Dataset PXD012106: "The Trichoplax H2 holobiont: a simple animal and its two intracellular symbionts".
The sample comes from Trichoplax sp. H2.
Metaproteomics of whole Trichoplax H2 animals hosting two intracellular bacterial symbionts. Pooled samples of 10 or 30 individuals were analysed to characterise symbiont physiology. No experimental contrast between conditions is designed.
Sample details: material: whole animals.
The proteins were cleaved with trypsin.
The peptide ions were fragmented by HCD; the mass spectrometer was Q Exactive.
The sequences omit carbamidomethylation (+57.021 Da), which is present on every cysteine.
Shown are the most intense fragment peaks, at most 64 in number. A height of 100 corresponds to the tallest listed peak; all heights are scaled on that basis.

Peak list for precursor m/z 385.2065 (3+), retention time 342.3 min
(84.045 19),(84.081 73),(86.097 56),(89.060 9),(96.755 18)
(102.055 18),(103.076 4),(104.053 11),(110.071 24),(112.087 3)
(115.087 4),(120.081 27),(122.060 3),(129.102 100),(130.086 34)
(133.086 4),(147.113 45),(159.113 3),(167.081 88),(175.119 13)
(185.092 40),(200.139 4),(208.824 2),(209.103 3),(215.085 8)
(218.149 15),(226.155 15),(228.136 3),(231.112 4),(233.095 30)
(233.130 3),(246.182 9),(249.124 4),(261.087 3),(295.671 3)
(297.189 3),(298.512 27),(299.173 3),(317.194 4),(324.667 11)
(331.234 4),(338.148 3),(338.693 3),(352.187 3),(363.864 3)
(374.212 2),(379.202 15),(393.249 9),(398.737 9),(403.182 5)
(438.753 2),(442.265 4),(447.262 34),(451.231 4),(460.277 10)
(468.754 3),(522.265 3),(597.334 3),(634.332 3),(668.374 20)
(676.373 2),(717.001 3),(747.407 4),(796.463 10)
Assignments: y1 147.113, y2 218.149, y3 331.234, y4 460.277, y5 597.334, y5^2 299.173, y6 668.374, y7 796.463, y7^2 398.737, y8^2 447.262, y8^3 298.512, b2 261.087, y1-H2O 129.102, y1-NH3 130.086, y2-H2O 200.139, y4-H2O 442.265, y8-NH3^2 438.753, b7-H2O^2 403.182, a1 102.055, a2 233.095, precursor-H2O^3 379.202, int(PKA) 297.189, int(AHE) 338.148, int(AHEI) 451.231, int(PKAHEI) 676.373, Imm-E-H2O 84.045, Imm-K-NH3 84.081, Imm-L/I 86.097, Imm-M 104.053, Imm-H 110.071
Match: EMPKAHEIAK 99%
Mods: none | Molecular formula: C50H84N14O15S | Mass error: +1.3 ppm | Bond coverage: 8 of 9 | Order taken from the database: E1-M2